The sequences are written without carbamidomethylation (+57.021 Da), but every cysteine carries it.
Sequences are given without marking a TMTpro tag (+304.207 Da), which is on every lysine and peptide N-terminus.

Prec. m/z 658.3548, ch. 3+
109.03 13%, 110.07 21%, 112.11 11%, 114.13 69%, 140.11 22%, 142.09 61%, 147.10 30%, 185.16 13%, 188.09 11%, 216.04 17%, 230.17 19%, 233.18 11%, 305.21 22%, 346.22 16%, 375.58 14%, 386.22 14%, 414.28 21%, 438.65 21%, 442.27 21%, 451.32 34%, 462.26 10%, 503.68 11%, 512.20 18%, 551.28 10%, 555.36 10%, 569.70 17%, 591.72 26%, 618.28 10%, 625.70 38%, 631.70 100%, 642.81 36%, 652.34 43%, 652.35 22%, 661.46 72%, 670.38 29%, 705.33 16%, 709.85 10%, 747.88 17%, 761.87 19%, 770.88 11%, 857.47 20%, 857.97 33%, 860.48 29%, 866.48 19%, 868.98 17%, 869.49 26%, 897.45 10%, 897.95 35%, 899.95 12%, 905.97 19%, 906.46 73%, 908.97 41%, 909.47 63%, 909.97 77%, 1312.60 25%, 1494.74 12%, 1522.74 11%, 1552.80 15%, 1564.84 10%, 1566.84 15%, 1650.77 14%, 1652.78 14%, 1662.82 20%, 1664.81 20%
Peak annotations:
| m/z | ion |
|---|---|
| 110.07 | imm. H |
| 216.04 | imm. Y(ph) |
| 305.21 | intact tag |
| 414.28 | a1+ |
| 442.27 | b1+ |
| 451.32 | y1+ |
| 462.26 | b5-NH3++ |
| 555.36 | b2+ |
| 625.70 | precursor-H3PO4+++ |
| 652.34 | y7++ |
| 652.35 | precursor-H2O+++ |
| 661.46 | y3+ |
| 670.38 | b3+ |
| 705.33 | b8++ |
| 709.85 | y8++ |
| 761.87 | b9++ |
| 1312.60 | b7+ |
| 1494.74 | a9+ |
| 1522.74 | b9+ |
Peptide: HIDRNY[Phospho]EPLK
Certainty: high, 99%
Modified residues: phosphorylation on Y6 | Elemental formula: C73[13C]14H140N19[15N]4O26P | Monoisotopic mass: 1972.0429 Da | Backbone bonds with an ion: 6 of 9 | Measured neutral mass: 1972.043 Da

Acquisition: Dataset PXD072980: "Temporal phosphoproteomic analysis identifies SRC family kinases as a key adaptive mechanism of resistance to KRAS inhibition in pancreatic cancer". organism=Homo sapiens. Experimental condition: strain: Panc 04.03; material: pancreatic cancer cells. Digested with trypsin. The instrument in this experiment was Orbitrap Exploris 480; ions were fragmented by HCD.